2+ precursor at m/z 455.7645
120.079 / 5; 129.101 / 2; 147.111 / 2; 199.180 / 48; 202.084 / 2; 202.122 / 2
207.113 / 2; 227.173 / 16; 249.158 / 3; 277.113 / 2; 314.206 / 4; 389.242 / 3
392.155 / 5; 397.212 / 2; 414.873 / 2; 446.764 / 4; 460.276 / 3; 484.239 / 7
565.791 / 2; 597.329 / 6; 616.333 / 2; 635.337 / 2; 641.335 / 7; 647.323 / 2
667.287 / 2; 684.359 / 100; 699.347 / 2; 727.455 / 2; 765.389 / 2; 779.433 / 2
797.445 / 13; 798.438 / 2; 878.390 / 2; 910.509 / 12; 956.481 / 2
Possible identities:
1. IISLSYSK	0.99
Modifications: none; Elemental formula: C42H71N9O13; Monoisotopic mass: 909.5171 Da; Error: -2.9 ppm; Intensity explained: 75%; Cleavages seen: 6 of 7; Precursor neutral mass: 909.514 Da; Stretches of unproven order: Y6-S7
Ion assignments: 147.11 [y1], 397.21 [y3], 484.24 [y4], 597.33 [y5], 684.36 [y6], 797.45 [y7], 227.17 [b2], 314.21 [b3], 129.10 [y1-H2O], 779.43 [y7-H2O], 199.18 [a2], 446.76 [precursor-H2O++]

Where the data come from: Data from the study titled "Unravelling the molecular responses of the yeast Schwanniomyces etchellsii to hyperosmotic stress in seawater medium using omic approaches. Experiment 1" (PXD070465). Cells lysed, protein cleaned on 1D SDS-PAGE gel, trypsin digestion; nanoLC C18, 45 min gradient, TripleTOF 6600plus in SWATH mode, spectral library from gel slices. The digesting enzyme was trypsin. Instrument for these spectra: TripleTOF 6600+.